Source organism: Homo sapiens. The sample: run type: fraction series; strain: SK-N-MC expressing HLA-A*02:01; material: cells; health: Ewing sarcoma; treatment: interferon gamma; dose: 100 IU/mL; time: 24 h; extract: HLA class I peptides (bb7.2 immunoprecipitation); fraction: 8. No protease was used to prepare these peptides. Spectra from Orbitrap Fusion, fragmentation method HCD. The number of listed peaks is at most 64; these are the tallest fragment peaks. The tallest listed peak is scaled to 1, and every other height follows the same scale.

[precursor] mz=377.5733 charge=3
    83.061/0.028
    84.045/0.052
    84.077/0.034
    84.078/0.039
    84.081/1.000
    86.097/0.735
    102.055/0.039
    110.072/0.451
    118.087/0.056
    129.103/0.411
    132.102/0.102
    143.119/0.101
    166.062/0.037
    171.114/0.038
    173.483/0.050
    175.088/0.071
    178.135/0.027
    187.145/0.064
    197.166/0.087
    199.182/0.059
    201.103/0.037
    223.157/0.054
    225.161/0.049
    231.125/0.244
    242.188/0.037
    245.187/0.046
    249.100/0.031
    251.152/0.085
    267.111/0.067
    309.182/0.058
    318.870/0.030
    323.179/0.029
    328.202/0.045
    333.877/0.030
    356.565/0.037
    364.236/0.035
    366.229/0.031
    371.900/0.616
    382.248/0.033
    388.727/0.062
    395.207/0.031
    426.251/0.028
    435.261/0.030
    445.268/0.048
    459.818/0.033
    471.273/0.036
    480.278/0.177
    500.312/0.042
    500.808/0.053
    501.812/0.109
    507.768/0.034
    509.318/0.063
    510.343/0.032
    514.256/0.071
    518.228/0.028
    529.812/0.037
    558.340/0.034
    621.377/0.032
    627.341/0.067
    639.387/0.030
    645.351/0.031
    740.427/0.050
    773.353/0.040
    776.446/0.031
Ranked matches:
* KLIHEKHLL (confidence 0.99)
Modifications: none
Monoisotopic mass: 1129.6972 Da
Bonds covered: 8 of 8
Source protein: MICAL-like protein 1 (MICALL1, Q8N3F8)
Location: 727-735
Protein's organism: Homo sapiens
Measured neutral mass: 1129.698 Da
Assigned peaks: y1 = 132.102; y2 = 245.187; y3 = 382.248; y4 = 510.343; y5 = 639.387; y6 = 776.446; y6++ = 388.727; y7++ = 445.268; y8++ = 501.812; b2 = 242.188; b5 = 621.377; b8++ = 500.312; y3-H2O = 364.236; b2-NH3 = 225.161; b7-NH3++ = 435.261; prec-NH3+++ = 371.900; internal HEK = 395.207; immonium E-H2O = 84.045; immonium K-NH3 = 84.081; immonium L/I = 86.097; immonium E = 102.055; immonium H = 110.072